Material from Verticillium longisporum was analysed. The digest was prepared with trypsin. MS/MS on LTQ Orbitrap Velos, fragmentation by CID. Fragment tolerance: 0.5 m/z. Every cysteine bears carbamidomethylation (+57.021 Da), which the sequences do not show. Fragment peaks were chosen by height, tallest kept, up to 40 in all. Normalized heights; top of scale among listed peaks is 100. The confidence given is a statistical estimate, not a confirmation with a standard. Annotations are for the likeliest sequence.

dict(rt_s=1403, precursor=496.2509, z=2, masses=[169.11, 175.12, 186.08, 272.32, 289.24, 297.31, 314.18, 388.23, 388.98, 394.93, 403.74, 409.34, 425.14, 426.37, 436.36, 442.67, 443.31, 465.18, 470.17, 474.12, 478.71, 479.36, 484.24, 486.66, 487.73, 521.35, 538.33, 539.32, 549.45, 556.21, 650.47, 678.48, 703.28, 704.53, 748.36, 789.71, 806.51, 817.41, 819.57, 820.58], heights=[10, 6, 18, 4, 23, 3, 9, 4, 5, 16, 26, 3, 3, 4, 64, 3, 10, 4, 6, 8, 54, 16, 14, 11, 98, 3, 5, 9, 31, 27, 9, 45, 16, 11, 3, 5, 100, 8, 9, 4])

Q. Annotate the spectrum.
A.
175.12	y1+ +R
289.24	y2+ +N
436.36	y3+ +F
549.45	y4+ +L
678.48	y5+ +E
806.51	y6+ +Q
403.74	y6++
186.08	b2+ +GQ
314.18	b3+ +Q
443.31	b4+ +E
556.21	b5+ +L
703.28	b6+ +F
817.41	b7+ +N
272.32	y2-NH3+
394.93	y6-H2O++
169.11	b2-NH3+
297.31	b3-NH3+
425.14	b4-H2O+
426.37	b4-NH3+
538.33	b5-H2O+
539.32	b5-NH3+
487.73	prec-H2O++

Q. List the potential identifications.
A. GQQELFNR
How sure: 0.99

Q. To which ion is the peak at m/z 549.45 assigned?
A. The signal at m/z 549.45 corresponds to y4+, namely the last 4 residues (LFNR), charge 1+.

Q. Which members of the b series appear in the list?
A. b2, b3, b4, b5, b6 and b7.

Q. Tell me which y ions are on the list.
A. y1, y2, y3, y4, y5 and y6.

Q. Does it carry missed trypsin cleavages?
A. It has none.